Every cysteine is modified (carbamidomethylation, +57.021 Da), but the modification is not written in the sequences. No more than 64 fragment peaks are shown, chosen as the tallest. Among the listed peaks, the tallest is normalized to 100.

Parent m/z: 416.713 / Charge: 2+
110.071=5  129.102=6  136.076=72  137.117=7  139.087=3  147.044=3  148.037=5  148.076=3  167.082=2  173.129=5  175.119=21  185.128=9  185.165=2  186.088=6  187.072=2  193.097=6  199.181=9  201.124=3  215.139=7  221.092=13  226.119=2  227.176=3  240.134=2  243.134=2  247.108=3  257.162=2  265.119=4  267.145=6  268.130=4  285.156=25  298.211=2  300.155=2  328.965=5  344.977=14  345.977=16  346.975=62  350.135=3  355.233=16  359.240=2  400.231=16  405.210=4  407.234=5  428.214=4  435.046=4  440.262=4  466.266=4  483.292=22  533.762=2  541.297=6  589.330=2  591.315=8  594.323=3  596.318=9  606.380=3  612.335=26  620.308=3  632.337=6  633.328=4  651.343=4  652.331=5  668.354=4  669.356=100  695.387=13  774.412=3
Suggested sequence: YGEQGLR[Label:13C(6)15N(4)]
Match probability: 0.99
Molecular formula: C29[13C]6H55N7[15N]4O12 | Share of listed intensity explained: 47% | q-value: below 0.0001 | Protein: DnaJ homolog subfamily A member 2 (DNAJA2, O60884) | Taxon: Homo sapiens | Measured neutral mass: 831.411 Da
Assignments: 136.076 -> immonium Y; 185.128 -> y1; 186.088 -> internal QG; 187.072 -> internal GE; 193.097 -> a2; 221.092 -> b2; 298.211 -> y2; 350.135 -> b3; 355.233 -> y3; 428.214 -> internal EQGL; 466.266 -> y4-NH3; 483.292 -> y4; 594.323 -> y5-H2O; 612.335 -> y5; 651.343 -> y6-H2O; 652.331 -> y6-NH3; 669.356 -> y6

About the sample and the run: The sample under study is from Homo sapiens. Sample conditions: strain: Jurkat T cells with heavy-labelled Raji B cells; material: PD-1-OST affinity-purified complexes from cell lysate; extract: Strep-Tactin affinity purification. Proteins were proteolysed with trypsin. Data acquired on Orbitrap Fusion Lumos. Fragments with a clear isotope pattern were recalculated as singly charged ions.